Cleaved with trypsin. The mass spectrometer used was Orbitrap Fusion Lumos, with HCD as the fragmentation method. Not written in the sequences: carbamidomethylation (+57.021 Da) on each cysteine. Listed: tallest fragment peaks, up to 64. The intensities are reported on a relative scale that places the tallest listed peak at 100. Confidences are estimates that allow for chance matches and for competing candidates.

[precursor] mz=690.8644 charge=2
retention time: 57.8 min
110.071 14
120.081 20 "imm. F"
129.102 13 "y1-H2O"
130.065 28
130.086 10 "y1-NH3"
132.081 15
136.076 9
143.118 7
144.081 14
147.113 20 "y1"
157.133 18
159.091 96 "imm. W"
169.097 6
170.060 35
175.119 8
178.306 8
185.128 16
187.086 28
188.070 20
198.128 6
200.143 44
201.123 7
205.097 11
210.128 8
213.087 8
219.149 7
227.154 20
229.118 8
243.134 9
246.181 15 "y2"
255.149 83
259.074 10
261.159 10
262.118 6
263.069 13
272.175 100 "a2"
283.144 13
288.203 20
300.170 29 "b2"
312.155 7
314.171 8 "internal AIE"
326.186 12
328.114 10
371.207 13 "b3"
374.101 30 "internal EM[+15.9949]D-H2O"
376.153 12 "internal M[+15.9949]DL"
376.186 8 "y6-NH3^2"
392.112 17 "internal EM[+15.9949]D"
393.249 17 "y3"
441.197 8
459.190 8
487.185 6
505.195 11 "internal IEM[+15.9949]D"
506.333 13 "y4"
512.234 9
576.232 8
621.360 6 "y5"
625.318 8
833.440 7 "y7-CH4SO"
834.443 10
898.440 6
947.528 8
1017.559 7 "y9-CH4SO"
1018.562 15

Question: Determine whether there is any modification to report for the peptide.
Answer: Yes. Present: oxidation on M6.

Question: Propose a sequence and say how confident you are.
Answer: WLAIEM[+15.9949]DLFVK
Posterior probability: 99%